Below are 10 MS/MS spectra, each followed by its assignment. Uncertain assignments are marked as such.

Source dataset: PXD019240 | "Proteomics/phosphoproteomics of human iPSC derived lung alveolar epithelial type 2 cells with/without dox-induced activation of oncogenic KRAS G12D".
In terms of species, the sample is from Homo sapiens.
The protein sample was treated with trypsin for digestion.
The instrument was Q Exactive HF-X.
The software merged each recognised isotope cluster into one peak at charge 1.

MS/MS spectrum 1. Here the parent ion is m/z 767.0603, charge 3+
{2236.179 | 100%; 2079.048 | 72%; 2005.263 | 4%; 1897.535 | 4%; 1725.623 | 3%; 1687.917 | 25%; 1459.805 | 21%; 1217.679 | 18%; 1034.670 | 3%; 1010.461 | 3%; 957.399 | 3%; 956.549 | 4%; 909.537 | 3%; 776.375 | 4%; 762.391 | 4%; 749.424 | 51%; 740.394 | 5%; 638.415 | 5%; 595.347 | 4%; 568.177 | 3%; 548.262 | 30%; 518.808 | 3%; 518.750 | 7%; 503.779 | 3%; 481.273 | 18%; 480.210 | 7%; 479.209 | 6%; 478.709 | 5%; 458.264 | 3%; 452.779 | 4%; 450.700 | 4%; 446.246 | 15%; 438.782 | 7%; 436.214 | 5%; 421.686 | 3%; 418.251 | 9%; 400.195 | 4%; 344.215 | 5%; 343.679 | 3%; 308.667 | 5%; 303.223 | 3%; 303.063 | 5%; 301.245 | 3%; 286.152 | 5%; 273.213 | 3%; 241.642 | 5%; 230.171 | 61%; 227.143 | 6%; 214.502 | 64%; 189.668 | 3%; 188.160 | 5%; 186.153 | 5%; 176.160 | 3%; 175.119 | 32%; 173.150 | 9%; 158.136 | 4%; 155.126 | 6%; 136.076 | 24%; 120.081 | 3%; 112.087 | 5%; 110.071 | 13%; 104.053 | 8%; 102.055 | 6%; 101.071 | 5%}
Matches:
- [TMT6plex]-TDK[TMT6plex]TM[Oxidation]TELEIDMNQR	very likely
Molecular formula: C89[13C]8H165N23[15N]2O34S2
Share of listed intensity explained: 33%
Organism: Homo sapiens
Residues whose order the peaks leave open: T1-D2, K3-T4, M5-E9, I10-D11, M12-Q14
Identified fragments:
y1+ 175.119
y4+ 548.262
y6+ 776.375
b2+ 446.246
b4++ 452.779
y2-NH3+ 286.152
y3-NH3+ 400.195
b7-CH4SO+ 1217.679
b9-CH4SO+ 1459.805
b11-CH4SO+ 1687.917
a1+ 303.223
a2+ 418.251
Imm-Q 101.071
Imm-E 102.055
Imm-M 104.053
Imm-R-NH3 112.087
tag ion 230.171

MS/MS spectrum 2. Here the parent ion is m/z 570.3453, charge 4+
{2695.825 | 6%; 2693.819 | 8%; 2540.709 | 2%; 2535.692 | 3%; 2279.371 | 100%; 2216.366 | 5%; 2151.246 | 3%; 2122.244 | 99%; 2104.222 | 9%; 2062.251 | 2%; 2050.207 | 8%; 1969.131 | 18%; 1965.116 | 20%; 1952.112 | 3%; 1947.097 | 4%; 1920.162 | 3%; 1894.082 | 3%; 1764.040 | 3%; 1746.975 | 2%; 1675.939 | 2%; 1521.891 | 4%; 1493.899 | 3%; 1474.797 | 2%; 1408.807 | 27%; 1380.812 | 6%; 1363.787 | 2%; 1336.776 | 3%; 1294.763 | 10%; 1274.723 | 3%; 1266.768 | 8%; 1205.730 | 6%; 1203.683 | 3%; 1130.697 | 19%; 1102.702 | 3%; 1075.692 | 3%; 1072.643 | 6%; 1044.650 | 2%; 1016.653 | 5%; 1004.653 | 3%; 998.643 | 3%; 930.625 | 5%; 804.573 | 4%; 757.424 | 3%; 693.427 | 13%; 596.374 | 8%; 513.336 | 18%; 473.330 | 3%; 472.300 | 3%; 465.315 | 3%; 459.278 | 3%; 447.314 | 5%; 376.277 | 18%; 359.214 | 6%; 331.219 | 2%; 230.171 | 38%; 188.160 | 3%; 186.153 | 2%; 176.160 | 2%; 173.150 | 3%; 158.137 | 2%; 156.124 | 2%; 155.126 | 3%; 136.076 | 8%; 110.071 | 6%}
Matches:
- [TMT6plex]-ELNK[TMT6plex]EMAAEK[TMT6plex]AK[TMT6plex]	very likely
Molecular formula: C89[13C]16H180N20[15N]4O28S
Share of listed intensity explained: 17%
Organism: Homo sapiens
Residues whose order the peaks leave open: N3-E5, A8-E9
Identified fragments:
y1+ 376.277
y2+ 447.314
y3+ 804.573
y5+ 1004.653
y6+ 1075.692
y11+ 1920.162
b1+ 359.214
b2+ 472.300
b5+ 1072.643
b6+ 1203.683
b7+ 1274.723
b9+ 1474.797
a1+ 331.219
a5+ 1044.650
tag ion 230.171

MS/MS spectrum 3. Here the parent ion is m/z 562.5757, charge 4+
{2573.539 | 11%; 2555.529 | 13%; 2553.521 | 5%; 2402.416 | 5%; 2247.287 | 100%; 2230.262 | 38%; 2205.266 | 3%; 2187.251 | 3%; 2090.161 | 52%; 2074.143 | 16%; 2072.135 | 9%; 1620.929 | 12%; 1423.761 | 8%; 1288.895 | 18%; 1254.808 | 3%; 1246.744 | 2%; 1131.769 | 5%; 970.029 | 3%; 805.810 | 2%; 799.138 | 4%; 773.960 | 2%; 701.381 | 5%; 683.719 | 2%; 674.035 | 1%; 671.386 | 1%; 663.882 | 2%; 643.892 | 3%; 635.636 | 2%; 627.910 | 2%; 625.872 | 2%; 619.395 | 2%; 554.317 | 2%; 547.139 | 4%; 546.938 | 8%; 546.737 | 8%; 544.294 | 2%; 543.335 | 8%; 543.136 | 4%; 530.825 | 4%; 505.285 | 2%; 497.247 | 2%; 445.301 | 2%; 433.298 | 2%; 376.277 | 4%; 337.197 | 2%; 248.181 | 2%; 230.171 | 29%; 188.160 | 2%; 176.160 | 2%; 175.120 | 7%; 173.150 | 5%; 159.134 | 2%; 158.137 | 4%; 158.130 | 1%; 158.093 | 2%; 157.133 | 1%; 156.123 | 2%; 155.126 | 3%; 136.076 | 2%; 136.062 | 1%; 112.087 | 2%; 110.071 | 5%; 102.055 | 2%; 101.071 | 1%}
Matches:
- [TMT6plex]-GREEYEGPNK[TMT6plex]K[TMT6plex]PR	very likely
Molecular formula: C90[13C]12H166N25[15N]3O28
Share of listed intensity explained: 34%
Organism: Homo sapiens
Residues whose order the peaks leave open: G1-E4, Y5-E6, G7-P12
Identified fragments:
y1+ 175.120
y7+ 1254.808
y7++ 627.910
y9++ 773.960
b4+ 701.381
b6++ 497.247
y1-NH3+ 158.093
y7-NH3++ 619.395
p+ 2247.287
Imm-E 102.055
Imm-R-NH3 112.087
Imm-Y 136.076
tag ion 230.171

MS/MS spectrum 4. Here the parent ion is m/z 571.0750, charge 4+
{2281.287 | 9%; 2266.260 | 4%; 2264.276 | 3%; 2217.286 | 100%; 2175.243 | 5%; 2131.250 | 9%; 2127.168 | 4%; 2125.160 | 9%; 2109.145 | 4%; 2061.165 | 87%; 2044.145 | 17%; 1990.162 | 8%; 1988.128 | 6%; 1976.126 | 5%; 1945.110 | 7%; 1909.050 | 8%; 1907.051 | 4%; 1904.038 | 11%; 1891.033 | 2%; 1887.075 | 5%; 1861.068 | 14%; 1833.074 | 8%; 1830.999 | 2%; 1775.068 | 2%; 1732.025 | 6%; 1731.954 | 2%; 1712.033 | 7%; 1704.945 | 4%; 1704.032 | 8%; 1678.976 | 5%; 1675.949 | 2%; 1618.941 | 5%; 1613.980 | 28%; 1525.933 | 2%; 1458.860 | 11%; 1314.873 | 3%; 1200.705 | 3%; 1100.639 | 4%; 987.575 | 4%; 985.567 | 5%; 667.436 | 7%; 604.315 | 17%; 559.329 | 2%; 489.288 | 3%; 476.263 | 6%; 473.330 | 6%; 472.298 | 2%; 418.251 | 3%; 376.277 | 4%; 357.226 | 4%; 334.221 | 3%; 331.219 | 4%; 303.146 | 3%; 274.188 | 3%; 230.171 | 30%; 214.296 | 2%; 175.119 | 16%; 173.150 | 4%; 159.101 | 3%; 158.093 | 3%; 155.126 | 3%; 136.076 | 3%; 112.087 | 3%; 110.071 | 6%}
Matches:
- [TMT6plex]-TSADGNEK[TMT6plex]K[TMT6plex]IEM[Oxidation]VR	very likely
Molecular formula: C88[13C]12H172N23[15N]3O31S
Share of listed intensity explained: 29%
Organism: Homo sapiens
Residues whose order the peaks leave open: G5-K9
Identified fragments:
y1+ 175.119
y2+ 274.188
b1+ 331.219
b2+ 418.251
b3+ 489.288
b4+ 604.315
b9+ 1618.941
b10+ 1732.025
b11+ 1861.068
y1-NH3+ 158.093
y3-CH4SO+ 357.226
y10-CH4SO+ 1613.980
y13-CH4SO+ 1887.075
a10+ 1704.032
a11+ 1833.074
p+ 2281.287
Imm-R-NH3 112.087
tag ion 230.171

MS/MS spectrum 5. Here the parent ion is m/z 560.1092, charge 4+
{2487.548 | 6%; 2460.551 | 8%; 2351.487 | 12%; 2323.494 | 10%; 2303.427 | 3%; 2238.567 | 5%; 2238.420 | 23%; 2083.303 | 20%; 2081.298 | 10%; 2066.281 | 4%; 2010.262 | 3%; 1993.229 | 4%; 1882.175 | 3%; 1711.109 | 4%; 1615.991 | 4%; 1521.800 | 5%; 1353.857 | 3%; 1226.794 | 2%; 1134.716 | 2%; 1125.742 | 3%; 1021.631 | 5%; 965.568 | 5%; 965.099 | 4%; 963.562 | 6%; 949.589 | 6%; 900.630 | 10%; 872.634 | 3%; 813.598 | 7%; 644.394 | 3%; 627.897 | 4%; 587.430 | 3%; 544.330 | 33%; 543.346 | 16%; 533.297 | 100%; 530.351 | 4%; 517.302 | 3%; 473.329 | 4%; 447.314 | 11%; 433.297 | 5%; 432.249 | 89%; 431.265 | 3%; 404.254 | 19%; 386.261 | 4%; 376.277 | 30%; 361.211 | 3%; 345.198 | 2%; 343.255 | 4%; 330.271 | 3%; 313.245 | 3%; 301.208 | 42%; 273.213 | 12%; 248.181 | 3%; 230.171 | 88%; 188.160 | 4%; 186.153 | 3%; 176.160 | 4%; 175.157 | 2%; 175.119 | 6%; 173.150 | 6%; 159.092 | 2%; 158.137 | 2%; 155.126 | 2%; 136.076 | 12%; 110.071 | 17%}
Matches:
- [TMT6plex]-K[TMT6plex]AYQALK[TMT6plex]ATQAK[TMT6plex]	very likely
Molecular formula: C91[13C]16H181N21[15N]4O25
Share of listed intensity explained: 21%
Organism: Homo sapiens
Residues whose order the peaks leave open: A2-Q4, A5-Q10
Identified fragments:
y1+ 376.277
y2+ 447.314
b1+ 587.430
b4+ 949.589
Imm-Y 136.076
tag ion 230.171

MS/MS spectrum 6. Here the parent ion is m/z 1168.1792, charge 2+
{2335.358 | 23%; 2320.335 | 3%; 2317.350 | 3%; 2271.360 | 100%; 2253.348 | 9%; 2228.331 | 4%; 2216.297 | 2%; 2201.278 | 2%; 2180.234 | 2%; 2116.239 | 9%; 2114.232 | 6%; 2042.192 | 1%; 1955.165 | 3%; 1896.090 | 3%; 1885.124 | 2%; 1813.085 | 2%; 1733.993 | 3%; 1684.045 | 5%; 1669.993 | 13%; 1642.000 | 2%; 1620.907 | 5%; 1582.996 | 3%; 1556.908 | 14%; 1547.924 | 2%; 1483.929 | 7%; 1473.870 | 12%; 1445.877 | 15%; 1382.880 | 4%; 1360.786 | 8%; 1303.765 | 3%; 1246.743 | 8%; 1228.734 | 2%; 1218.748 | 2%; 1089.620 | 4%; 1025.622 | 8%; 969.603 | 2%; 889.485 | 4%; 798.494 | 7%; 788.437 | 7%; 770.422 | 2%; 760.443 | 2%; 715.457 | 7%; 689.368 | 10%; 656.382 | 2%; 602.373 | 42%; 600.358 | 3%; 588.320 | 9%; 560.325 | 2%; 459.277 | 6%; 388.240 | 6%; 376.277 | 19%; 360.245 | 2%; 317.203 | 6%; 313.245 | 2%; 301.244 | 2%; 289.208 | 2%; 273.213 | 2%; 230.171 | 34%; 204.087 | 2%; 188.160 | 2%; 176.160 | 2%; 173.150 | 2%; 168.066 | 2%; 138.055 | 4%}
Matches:
- [TMT6plex]-SAAETVTK[TMT6plex]GGIM[Oxidation]LPEK[TMT6plex]	near certain
Molecular formula: C94[13C]12H182N21[15N]3O31S
Share of listed intensity explained: 65%
Organism: Homo sapiens
Residues whose order the peaks leave open: P14-E15
Identified fragments:
y1+ 376.277
y3+ 602.373
y4+ 715.457
y8+ 1089.620
y10+ 1547.924
b1+ 317.203
b2+ 388.240
b3+ 459.277
b4+ 588.320
b5+ 689.368
b6+ 788.437
b7+ 889.485
b8+ 1246.743
b9+ 1303.765
b10+ 1360.786
b11+ 1473.870
b12+ 1620.907
b13+ 1733.993
y5-CH4SO+ 798.494
y8-CH4SO+ 1025.622
y9-CH4SO+ 1382.880
y10-CH4SO+ 1483.929
y11-CH4SO+ 1582.996
y12-CH4SO+ 1684.045
y13-CH4SO+ 1813.085
y15-CH4SO+ 1955.165
b6-H2O+ 770.422
b8-H2O+ 1228.734
b12-CH4SO+ 1556.908
b13-CH4SO+ 1669.993
b15-CH4SO+ 1896.090
a1+ 289.208
a2+ 360.245
a4+ 560.325
a6+ 760.443
a8+ 1218.748
a11+ 1445.877
p+ 2335.358
tag ion 230.171

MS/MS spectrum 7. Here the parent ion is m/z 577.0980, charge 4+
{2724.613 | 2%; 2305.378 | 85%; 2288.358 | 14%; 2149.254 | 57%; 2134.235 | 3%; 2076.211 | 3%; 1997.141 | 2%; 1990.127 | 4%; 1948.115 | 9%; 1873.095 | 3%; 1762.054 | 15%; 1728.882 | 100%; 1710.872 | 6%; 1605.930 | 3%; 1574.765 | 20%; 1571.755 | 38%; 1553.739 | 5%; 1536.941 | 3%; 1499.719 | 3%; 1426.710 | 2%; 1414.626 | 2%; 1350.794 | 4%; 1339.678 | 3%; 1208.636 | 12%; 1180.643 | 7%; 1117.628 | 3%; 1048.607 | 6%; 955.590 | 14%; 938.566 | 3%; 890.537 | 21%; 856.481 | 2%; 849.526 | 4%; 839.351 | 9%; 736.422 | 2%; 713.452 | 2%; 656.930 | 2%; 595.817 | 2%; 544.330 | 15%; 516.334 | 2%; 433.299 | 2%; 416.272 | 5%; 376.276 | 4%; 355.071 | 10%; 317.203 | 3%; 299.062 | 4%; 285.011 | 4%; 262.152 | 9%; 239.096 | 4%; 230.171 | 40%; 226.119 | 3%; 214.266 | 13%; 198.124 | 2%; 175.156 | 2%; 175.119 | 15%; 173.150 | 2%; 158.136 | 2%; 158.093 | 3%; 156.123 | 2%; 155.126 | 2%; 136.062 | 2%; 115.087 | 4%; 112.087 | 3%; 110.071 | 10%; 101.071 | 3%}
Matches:
- [TMT6plex]-SVQPQSHK[TMT6plex]PQPTRK[TMT6plex]	very likely
Molecular formula: C93[13C]12H176N27[15N]3O27
Share of listed intensity explained: 34%
Organism: Homo sapiens
Residues whose order the peaks leave open: P4-Q5, P9-R13
Identified fragments:
y1+ 376.276
y6+ 955.590
y7++ 656.930
y9+ 1536.941
y11+ 1762.054
b1+ 317.203
b2+ 416.272
b3+ 544.330
b6+ 856.481
b8+ 1350.794
y4-NH3+ 713.452
y6-NH3+ 938.566
y12-NH3+ 1873.095
a3+ 516.334
p+ 2305.378
Imm-Q 101.071
Imm-H 110.071
Imm-R-NH3 112.087
tag ion 230.171

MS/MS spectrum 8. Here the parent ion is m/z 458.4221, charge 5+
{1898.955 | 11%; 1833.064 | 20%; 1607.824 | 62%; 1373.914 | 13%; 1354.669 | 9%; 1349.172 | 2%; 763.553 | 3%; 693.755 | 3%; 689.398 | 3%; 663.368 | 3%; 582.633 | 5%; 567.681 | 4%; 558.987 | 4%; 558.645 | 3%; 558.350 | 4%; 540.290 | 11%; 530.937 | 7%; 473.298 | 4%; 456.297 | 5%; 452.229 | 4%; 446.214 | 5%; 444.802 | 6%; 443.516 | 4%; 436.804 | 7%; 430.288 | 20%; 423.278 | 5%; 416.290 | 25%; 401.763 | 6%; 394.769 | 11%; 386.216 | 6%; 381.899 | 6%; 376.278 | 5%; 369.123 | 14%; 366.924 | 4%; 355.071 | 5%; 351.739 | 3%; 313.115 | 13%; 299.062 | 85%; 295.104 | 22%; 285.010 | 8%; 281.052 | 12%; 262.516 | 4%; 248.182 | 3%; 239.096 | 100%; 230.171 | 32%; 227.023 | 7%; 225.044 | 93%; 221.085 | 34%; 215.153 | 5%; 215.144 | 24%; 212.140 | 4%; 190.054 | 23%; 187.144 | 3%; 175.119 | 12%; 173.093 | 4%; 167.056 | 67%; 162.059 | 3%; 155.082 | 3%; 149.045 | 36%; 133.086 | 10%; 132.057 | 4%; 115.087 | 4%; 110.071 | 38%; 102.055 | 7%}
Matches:
- [Acetyl]-M[Oxidation]EAGPHPRPGHC[Carbamidomethyl]C[Carbamidomethyl]K[TMT6plex]PGGR	very likely
Molecular formula: C91[13C]4H151N32[15N]O27S3
Share of listed intensity explained: 21%
Organism: Homo sapiens
Residues whose order the peaks leave open: E2-A3, G4-H6, P7-R8, P9-K14, P15-G17
Identified fragments:
y1+ 175.119
y4+ 386.216
y10+ 1354.669
y10+++ 452.229
y12+ 1607.824
y15+ 1898.955
b1+ 190.054
a1+ 162.059
Imm-E 102.055
Imm-H 110.071
tag ion 230.171

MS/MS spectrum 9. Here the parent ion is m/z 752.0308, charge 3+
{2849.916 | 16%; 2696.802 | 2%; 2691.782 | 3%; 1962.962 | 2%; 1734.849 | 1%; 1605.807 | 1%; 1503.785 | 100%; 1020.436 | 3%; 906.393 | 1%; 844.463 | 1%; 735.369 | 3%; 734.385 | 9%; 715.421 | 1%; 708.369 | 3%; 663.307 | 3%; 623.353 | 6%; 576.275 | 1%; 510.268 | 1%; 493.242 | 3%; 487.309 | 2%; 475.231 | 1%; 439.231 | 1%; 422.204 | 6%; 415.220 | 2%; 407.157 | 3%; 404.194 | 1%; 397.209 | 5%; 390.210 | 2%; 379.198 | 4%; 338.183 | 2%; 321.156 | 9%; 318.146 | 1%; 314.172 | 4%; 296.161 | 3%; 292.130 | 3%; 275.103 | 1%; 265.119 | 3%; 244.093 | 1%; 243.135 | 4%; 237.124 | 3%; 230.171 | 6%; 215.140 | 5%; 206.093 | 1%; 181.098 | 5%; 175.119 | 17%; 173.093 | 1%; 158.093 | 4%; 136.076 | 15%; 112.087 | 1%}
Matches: unidentified

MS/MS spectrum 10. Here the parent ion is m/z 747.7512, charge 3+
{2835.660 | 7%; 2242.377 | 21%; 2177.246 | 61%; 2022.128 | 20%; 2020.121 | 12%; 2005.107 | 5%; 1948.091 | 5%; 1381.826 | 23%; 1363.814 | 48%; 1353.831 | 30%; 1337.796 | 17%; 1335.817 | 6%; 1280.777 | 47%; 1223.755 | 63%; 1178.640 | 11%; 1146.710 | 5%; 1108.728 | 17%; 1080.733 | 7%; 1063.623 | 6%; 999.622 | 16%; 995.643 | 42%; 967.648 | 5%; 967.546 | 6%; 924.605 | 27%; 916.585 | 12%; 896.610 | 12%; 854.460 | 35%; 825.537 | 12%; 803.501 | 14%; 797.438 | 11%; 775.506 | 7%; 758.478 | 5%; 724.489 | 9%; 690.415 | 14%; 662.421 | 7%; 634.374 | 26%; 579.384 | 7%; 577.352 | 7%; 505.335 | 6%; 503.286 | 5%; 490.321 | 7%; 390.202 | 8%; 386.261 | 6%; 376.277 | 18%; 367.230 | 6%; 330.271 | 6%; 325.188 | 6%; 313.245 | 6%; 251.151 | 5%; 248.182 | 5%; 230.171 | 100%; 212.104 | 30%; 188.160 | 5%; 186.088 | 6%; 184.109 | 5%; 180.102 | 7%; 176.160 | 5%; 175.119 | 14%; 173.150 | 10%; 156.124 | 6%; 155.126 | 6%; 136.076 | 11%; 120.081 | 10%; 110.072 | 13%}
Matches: no confident match